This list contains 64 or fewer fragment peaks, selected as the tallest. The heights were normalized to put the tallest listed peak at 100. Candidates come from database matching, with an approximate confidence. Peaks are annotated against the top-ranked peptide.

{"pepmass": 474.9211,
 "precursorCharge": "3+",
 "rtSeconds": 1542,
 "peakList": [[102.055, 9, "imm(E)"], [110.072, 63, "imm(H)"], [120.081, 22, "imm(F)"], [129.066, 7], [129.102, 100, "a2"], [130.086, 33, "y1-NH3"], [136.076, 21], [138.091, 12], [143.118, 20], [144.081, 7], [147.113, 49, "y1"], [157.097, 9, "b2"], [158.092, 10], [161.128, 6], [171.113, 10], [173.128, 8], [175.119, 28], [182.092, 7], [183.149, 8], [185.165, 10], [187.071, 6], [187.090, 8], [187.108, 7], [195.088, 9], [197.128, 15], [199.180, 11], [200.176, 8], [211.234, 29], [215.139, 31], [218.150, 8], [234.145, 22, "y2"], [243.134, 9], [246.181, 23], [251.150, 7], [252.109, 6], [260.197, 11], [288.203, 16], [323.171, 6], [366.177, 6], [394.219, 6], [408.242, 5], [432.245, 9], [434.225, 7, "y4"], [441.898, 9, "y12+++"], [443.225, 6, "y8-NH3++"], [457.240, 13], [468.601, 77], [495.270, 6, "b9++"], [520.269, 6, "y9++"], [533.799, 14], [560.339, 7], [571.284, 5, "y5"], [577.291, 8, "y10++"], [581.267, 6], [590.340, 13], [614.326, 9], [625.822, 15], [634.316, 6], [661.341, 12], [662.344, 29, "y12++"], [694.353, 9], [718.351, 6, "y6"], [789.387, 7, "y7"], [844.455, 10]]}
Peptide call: VGLNHLAFHAESK, probability 0.50; or VGLNHIAFHAESK, probability 0.50
The I/L forms fit the peaks equally well.
Measured neutral mass: 1421.741 Da

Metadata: Sample from Bacillus subtilis subsp. subtilis str. 168. Peptides were produced with trypsin as the protease. The instrument in this experiment was Q Exactive HF.